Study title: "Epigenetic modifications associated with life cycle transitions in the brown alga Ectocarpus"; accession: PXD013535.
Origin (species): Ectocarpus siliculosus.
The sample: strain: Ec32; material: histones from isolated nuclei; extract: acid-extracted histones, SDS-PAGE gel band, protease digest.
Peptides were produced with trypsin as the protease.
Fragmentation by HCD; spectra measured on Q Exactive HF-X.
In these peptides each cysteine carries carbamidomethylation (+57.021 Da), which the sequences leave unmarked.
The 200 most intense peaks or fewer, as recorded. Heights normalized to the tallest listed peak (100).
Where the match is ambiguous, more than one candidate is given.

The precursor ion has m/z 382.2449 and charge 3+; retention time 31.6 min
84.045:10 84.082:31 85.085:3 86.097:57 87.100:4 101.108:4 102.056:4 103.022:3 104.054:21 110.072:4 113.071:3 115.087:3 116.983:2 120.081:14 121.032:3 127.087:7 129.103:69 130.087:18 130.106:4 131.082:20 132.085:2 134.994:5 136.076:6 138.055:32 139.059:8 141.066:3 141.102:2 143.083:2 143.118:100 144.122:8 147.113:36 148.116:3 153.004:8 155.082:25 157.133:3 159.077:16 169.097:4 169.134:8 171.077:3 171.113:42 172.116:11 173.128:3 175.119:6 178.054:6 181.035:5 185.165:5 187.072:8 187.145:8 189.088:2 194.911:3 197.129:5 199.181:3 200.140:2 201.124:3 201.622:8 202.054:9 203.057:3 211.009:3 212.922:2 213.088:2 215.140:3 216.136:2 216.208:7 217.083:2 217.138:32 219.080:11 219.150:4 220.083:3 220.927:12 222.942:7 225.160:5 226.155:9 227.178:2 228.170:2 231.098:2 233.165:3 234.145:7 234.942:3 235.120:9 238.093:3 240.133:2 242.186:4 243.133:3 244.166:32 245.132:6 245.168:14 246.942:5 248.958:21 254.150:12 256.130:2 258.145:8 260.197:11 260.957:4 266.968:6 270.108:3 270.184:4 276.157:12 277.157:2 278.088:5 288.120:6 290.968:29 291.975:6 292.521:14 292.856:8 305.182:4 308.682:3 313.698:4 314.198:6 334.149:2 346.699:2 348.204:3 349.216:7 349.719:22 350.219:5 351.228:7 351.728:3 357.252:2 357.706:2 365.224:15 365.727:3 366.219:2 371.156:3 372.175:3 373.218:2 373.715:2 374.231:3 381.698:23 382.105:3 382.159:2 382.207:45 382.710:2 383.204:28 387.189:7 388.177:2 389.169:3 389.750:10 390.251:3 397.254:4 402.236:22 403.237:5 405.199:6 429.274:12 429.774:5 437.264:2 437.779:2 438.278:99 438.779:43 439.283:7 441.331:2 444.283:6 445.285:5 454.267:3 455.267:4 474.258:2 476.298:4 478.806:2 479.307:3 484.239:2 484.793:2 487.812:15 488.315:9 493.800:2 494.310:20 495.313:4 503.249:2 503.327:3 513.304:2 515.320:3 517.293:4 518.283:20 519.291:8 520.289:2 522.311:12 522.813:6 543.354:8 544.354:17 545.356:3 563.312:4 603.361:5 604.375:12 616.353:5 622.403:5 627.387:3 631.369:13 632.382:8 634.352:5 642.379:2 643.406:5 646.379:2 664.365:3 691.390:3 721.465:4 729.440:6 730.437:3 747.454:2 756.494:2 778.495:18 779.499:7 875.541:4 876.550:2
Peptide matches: {"GIVPGVKPHLK": "very strong"}
PTMs: none
Elemental formula: C54H93N15O12
Precursor mass error: +0.0 ppm
Taxon: Ectocarpus siliculosus
Measured neutral mass: 1143.713 Da
Residues the ladder does not order: G5-V6
Peak assignments: 84.082 [Imm-K-NH3]; 85.085 [Imm-K-NH3 isotope]; 86.097 [Imm-L/I]; 87.100 [Imm-L/I isotope]; 101.108 [Imm-K]; 110.072 [Imm-H]; 129.103 [y1-H2O]; 130.087 [y1-NH3]; 130.106 [y1-H2O isotope]; 143.118 [a2]; 144.122 [a2 isotope]; 147.113 [y1]; 148.116 [y1 isotope]; 171.113 [b2]; 172.116 [b2 isotope]; 242.186 [a3]; 254.150 [internal VPG]; 260.197 [y2]; 270.184 [b3]; 292.521 [y8^3]; 292.856 [y8^3 isotope]; 348.204 [internal PHL]; 389.750 [y7^2]; 390.251 [y7^2 isotope]; 397.254 [y3]; 438.278 [y8^2]; 438.779 [y8^2 isotope]; 439.283 [y8^2 2nd isotope]; 476.298 [y4-H2O]; 487.812 [y9^2]; 488.315 [y9^2 isotope]; 494.310 [y4]; 495.313 [y4 isotope]; 544.354 [y10^2]; 622.403 [y5]; 778.495 [y7]; 779.499 [y7 isotope]; 875.541 [y8]; 876.550 [y8 isotope]